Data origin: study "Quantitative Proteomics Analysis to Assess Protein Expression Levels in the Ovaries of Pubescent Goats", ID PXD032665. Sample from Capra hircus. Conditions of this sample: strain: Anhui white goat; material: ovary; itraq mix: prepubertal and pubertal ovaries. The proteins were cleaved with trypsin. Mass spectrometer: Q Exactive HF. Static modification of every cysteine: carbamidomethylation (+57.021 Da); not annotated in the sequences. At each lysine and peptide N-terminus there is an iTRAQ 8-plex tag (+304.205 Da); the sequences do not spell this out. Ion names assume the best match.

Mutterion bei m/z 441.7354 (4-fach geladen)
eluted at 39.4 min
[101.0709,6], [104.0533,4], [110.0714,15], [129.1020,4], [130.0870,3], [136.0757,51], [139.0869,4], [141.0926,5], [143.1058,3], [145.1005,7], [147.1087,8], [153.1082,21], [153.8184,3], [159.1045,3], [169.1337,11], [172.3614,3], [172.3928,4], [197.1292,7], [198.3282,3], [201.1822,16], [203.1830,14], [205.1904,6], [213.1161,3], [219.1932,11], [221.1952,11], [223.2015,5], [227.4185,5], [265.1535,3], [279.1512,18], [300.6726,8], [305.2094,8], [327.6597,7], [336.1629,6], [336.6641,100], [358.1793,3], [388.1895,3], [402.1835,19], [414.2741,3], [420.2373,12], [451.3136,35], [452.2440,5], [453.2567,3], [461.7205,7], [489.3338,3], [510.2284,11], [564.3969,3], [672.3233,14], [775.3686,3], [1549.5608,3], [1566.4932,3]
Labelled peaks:
m/z 451.3136: y1 +K
m/z 564.3969: y2 +I
m/z 420.2373: b1 +D
m/z 279.1512: b2^2 +H
m/z 672.3233: b3 +D
m/z 336.6641: b3^2
m/z 402.1835: b4^2 +M
m/z 327.6597: b3-H2O^2
m/z 510.2284: b6-H2O^2
m/z 104.0533: Imm-M
m/z 110.0714: Imm-H
m/z 136.0757: Imm-Y
m/z 305.2094: tag ion
Top hit: DHDMFSYIK (prob. 0.99)
Calculated mass: 1762.9174 Da
Cleavages seen: 6 of 8
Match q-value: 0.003
Protein: NADH dehydrogenase [ubiquinone] 1 subunit C2 (NDUFC2, A0A452G0F9)
Position in protein: 87-95